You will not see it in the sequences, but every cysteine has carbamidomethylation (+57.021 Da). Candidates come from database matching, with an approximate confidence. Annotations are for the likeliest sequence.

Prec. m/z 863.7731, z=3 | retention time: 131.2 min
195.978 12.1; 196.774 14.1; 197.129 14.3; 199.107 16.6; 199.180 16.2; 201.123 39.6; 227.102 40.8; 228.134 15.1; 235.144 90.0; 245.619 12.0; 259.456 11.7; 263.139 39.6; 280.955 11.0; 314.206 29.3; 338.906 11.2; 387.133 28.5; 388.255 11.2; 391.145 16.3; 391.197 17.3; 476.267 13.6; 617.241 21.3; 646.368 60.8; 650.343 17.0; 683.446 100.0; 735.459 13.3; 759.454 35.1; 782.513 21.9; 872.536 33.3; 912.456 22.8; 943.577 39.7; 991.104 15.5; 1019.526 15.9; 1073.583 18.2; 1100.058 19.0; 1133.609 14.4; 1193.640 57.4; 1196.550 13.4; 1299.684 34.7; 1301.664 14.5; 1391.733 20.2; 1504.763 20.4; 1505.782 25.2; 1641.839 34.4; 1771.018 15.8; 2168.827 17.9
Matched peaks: a2 = 235.144, b2 = 263.139, b3 = 391.197, y4 = 476.267, y6 = 646.368, y7 = 759.454, y8 = 872.536, y9 = 943.577, y20^2+ = 1100.058, y13 = 1504.763, y14 = 1641.839
Putative IDs:
  YVQSSAAQIHNTCWALLGLMAVR, very likely, 90%
PTMs: only the fixed ones
Mass error: -0.7 ppm
Share of listed intensity explained: 35%
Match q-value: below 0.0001
From protein: Terpene cyclase/mutase family member (lss, A0A8C4I6W1)
Residues: 642-664
Protein's organism: Dicentrarchus labrax
Order taken from the database: Y1-V2, S4-I9, N11-W14, G18-L19, M20-R23

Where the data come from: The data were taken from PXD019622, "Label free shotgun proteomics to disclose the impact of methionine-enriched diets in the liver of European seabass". Species of origin: Dicentrarchus labrax. Sample details: material: liver; time: 85 days of feeding. Cleaved with trypsin. What were the spectra measured on? Q Exactive.